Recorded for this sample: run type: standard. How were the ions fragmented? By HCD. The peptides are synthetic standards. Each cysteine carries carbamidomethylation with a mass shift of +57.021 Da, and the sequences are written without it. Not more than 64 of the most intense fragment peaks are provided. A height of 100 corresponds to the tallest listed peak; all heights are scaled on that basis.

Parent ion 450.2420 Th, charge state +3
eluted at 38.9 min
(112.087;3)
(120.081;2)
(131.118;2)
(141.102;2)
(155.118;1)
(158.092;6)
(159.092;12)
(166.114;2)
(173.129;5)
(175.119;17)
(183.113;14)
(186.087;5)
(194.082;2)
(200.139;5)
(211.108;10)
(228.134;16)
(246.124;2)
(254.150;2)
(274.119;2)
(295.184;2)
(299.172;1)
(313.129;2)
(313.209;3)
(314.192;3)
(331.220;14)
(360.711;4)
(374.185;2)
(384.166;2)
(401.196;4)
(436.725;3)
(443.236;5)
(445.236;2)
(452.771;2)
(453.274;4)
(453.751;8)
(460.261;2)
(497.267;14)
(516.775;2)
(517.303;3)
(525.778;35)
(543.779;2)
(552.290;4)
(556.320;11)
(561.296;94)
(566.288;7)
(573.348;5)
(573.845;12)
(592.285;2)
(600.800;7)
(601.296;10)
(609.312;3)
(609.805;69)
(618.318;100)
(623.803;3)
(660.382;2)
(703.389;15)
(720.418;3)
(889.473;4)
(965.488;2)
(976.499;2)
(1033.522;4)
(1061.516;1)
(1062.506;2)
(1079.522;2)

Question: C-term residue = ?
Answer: Arginine (R)

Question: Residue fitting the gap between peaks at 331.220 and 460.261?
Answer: Delta = 129.041; match: glutamate (E) (residue mass 129.043).

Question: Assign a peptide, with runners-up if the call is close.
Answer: {"LNAGSWFLERR": "99%"}

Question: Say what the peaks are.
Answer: 112.087 imm(R-NH3); 120.081 imm(F); 158.092 y1-NH3; 159.092 imm(W); 166.114 y2 2+; 175.119 y1; 186.087 int. NA; 200.139 a2; 211.108 b2-NH3; 228.134 b2; 246.124 int. SW-CO; 274.119 int. SW; 299.172 b3; 313.209 y2-H2O; 314.192 y2-NH3; 331.220 y2; 360.711 y5 2+; 443.236 y3-NH3; 445.236 y6-NH3 2+; 453.751 y6 2+; 460.261 y3; 497.267 y7 2+; 516.775 y8-H2O 2+; 525.778 y8 2+; 552.290 y9-H2O 2+; 556.320 y4-NH3; 561.296 y9 2+; 573.348 y4; 609.312 y10-H2O 2+; 609.805 y10-NH3 2+; 618.318 y10 2+; 703.389 y5-NH3; 720.418 y5; 976.499 y7-NH3; 1033.522 y8-NH3

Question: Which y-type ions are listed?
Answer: y1, y2, y3, y4, y5, y6, y7, y8, y9 and y10.

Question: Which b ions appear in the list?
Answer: b2 and b3.

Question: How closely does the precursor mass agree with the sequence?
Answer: Calc. m/z 450.2422, error -0.4 ppm.

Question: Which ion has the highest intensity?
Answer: m/z 618.318 corresponds to y10 2+, i.e. the last 10 residues (NAGSWFLERR), charge 2+.